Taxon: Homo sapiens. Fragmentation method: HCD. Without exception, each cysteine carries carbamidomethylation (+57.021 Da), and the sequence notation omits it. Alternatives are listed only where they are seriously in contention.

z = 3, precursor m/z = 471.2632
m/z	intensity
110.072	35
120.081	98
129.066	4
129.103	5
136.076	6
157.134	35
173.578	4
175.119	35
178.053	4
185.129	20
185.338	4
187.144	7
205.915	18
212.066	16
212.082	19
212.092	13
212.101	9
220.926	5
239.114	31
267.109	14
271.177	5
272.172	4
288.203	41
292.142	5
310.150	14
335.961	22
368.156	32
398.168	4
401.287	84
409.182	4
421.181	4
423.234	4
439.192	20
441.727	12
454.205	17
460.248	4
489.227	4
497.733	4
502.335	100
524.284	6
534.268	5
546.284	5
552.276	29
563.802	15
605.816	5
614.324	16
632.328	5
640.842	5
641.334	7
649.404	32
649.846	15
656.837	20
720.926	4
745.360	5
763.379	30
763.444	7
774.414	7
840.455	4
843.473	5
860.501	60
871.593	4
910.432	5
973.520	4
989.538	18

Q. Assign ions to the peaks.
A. 110.072 = immonium H; 120.081 = immonium F; 157.134 = a2; 175.119 = y1; 185.129 = b2; 212.101 = internal PN; 239.114 = internal TH; 267.109 = internal HE; 271.177 = y2-NH3; 288.203 = y2; 292.142 = internal ATH-H2O; 310.150 = internal ATH; 368.156 = internal THE; 401.287 = y3; 423.234 = b4; 439.192 = internal ATHE; 497.733 = b9-NH3(2+); 502.335 = y4; 524.284 = a5; 534.268 = b5-H2O; 552.276 = b5; 563.802 = y9(2+); 605.816 = y10-NH3(2+); 614.324 = y10(2+); 640.842 = y11-H2O(2+); 641.334 = y11-NH3(2+); 649.404 = y5; 649.846 = y11(2+); 745.360 = b7-H2O; 763.379 = b7; 763.444 = y6; 843.473 = y7-NH3; 860.501 = y7; 910.432 = b8; 989.538 = y8

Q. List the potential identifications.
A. LATHEPNFTIIR (confident, 99%)

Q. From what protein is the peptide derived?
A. 5'-3' exoribonuclease 2 (XRN2, Q9H0D6), residues 241 to 252.

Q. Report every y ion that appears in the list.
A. y1, y2, y3, y4, y5, y6, y7, y8, y9, y10 and y11.